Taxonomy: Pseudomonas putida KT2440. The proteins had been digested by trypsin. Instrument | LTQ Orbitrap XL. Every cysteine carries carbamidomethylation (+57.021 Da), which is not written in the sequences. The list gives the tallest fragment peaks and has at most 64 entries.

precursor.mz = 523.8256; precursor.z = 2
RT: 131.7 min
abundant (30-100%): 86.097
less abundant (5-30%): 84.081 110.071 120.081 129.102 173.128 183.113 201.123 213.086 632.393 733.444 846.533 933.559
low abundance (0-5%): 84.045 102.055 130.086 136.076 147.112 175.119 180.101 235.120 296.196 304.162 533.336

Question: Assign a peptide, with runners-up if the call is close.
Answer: LSITVTTALK (0.99)

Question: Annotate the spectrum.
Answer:
| m/z | ion |
|---|---|
| 147.11 | y1 |
| 632.39 | y6 |
| 733.44 | y7 |
| 846.53 | y8 |
| 933.56 | y9 |
| 201.12 | b2 |
| 129.10 | y1-18 |
| 130.09 | y1-17 |
| 183.11 | b2-18 |
| 296.20 | b3-18 |
| 173.13 | a2 |
| 84.08 | imm(K-17) |
| 86.10 | imm(L/I) |

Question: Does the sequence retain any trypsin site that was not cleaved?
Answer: It has none.

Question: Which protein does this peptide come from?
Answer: Uncharacterized protein (PP_2532, Q88JW5), residues 87 to 96.

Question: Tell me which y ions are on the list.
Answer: y1, y6, y7, y8 and y9.